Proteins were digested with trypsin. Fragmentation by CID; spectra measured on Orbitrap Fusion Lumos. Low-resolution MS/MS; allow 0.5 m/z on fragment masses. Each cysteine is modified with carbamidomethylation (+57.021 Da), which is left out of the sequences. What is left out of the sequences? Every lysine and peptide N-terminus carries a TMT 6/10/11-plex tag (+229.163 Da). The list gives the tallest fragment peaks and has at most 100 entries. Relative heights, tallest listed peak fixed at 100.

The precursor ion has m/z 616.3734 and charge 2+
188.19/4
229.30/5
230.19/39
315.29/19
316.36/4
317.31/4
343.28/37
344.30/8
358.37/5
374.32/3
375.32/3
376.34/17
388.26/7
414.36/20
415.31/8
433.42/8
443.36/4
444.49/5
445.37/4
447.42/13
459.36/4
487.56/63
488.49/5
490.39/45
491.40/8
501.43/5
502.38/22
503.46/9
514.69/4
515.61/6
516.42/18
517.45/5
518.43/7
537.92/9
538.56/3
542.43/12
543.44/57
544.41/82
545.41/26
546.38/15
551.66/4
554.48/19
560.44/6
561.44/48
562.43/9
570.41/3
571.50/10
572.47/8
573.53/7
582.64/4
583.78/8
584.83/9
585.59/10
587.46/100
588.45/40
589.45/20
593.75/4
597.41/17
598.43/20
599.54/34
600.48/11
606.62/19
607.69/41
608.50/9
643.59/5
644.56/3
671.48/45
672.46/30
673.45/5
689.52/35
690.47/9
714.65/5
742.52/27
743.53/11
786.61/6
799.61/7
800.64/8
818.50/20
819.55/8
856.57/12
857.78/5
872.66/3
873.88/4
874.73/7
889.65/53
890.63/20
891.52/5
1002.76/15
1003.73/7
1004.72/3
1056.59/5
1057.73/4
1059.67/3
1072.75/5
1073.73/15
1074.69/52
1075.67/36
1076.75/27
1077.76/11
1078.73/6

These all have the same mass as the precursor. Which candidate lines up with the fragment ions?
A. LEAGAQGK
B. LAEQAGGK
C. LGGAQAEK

Answer: B, LAEQAGGK.

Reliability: almost certain
Identified fragments:
* 315.29 = a1
* 343.28 = b1
* 358.37 = y1-H2O
* 376.34 = y1
* 414.36 = b2
* 433.42 = y2
* 490.39 = y3
* 491.40 = y3 M+1
* 543.44 = b3
* 544.41 = y4-NH3
* 545.41 = y4-NH3 M+1
* 561.44 = y4
* 562.43 = y4 M+1
* 607.69 = prec-H2O(2+)
* 671.48 = b4
* 689.52 = y5
* 690.47 = y5 M+1
* 742.52 = b5
* 743.53 = b5 M+1
* 799.61 = b6
* 818.50 = y6
* 819.55 = y6 M+1
* 856.57 = b7
* 889.65 = y7
* 890.63 = y7 M+1